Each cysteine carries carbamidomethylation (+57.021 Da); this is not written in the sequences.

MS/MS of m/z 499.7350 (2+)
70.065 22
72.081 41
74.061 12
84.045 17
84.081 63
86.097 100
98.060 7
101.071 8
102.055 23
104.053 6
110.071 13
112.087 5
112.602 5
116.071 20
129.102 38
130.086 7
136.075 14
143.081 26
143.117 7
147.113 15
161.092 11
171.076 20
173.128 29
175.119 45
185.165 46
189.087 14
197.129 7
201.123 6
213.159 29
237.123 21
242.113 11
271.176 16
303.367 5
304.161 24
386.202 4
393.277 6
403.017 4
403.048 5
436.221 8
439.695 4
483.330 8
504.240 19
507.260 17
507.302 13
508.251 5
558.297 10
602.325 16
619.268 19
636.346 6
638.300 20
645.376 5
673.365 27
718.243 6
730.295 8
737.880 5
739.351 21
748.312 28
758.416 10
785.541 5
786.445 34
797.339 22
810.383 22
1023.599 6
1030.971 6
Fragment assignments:
147.113  y1 +K
436.221  y4 +SAM
507.260  y5 +A
638.300  y6 +M
739.351  y7 +T
810.383  y8 +A
189.087  b2 +ST
129.102  y1-H2O
130.086  y1-NH3
171.076  b2-H2O
242.113  b3-H2O
161.092  a2
74.061  Imm-T
84.081  Imm-K-NH3
104.053  Imm-M
Candidates:
#1 STATMASAMK	0.99
Molecular formula: C39H71N11O15S2
Calculated monoisotopic mass: 997.4573 Da
Share of listed intensity explained: 26%
From protein: Snf7-like protein (Bc-2) (Putative breast adenocarcinoma marker) (A0A5K4FDX5)
Location: 95-104
Protein's organism: Schistosoma mansoni
Stretches of unproven order: S1-T2, S7-M9
Probable co-eluting peptide: KIQHEIEDAEER (3+), giving y1 175.119, y2 304.161, y4 504.240, b4 507.302, y5 619.268, b5 636.346, y6 748.312

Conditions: Taxon: Schistosoma mansoni. Sample conditions: material: esophageal fragment of adult worm; time: adult, 45 days after mouse infection. Cleavage enzyme: trypsin. Data acquired on Q Exactive HF.